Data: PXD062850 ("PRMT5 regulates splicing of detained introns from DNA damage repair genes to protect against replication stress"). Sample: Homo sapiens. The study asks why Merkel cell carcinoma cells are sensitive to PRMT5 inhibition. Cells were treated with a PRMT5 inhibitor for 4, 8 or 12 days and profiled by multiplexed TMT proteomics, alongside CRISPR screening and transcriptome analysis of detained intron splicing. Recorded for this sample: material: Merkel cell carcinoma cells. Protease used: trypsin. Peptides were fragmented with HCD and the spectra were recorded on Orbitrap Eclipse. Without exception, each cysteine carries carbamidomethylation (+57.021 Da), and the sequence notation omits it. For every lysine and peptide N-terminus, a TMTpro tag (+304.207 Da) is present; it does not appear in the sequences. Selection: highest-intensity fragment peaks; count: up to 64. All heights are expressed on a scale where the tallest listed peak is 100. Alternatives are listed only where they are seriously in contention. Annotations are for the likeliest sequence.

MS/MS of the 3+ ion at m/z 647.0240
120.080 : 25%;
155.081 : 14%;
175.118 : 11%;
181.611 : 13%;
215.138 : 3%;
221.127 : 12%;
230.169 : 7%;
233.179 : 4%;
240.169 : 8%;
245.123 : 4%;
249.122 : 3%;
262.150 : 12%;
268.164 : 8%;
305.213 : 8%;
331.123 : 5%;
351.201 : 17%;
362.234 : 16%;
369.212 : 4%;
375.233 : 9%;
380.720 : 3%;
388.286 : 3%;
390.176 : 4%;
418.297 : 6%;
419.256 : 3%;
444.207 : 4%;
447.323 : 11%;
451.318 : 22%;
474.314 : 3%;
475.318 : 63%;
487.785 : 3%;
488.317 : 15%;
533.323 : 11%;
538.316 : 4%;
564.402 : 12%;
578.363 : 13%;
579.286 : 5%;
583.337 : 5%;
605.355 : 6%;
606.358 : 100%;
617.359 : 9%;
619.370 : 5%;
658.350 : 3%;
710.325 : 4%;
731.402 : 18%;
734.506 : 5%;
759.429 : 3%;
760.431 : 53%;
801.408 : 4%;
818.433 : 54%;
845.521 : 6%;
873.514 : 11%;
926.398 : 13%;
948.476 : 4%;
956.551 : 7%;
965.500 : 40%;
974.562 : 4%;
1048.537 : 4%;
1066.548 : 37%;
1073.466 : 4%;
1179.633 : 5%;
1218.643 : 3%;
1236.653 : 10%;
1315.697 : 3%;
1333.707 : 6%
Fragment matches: 175.118 is y1, 262.150 is y2, 375.233 is y3, 488.317 is y4, 617.359 is y5, 731.402 is y6, 818.433 is y7, 965.500 is y8, 1066.548 is y9, 1179.633 is y10, 1236.653 is y11, 1333.707 is y12, 362.234 is b1, 475.318 is b2, 606.358 is b3, 760.431 is b5, 873.514 is b6, 974.562 is b7, 245.123 is y2-NH3, 801.408 is y7-NH3, 948.476 is y8-NH3, 1048.537 is y9-H2O, 1218.643 is y11-H2O, 1315.697 is y12-H2O, 658.350 is y12-H2O²⁺, 956.551 is b7-H2O, 447.323 is a2, 578.363 is a3, 845.521 is a6, 155.081 is int PG, 215.138 is int LT, 221.127 is int TF-CO, 249.122 is int TF, 268.164 is int PGL, 331.123 is int SNE, 369.212 is int PGLT, 444.207 is int SNEL, 120.080 is immonium F, 305.213 is cleaved tag
Top hit: GLMPGLTFSNELISR (99%)
Molecular formula: C80[13C]7H144N20[15N]2O25S
Calculated monoisotopic mass: 1938.0569 Da
Error: -3.5 ppm
Matched intensity: 78%
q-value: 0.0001
Precursor neutral mass: 1938.050 Da
Stretches of unproven order: none